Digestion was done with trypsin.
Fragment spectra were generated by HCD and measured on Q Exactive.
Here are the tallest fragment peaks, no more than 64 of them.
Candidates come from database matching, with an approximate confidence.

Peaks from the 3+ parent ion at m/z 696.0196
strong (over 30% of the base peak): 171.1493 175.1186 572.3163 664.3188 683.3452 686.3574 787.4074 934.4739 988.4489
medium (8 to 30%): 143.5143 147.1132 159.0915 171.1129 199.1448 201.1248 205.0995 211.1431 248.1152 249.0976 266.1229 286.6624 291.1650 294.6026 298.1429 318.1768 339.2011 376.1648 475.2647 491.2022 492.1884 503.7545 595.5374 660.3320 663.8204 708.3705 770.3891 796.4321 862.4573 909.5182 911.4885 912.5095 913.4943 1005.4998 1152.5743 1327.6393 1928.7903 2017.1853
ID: ILEHNTPEAFFTNPQTAR
Certainty: firm
Modifications: none | Molecular formula: C93H140N26O29 | Precursor mass error: +4.3 ppm | Matched intensity: 35% | Measured neutral mass: 2085.037 Da | Residues the ladder does not order: I1-T6, P7-E8, Q15-A17
Peak labels:
- y1, 175.12
- y5²⁺, 286.66
- PEA internal, 298.14
- y4, 475.26
- y5, 572.32
- y6, 686.36
- b6, 708.37
- y7-NH3, 770.39
- y7, 787.41
- b8, 934.47
- b9, 1005.50
- b10, 1152.57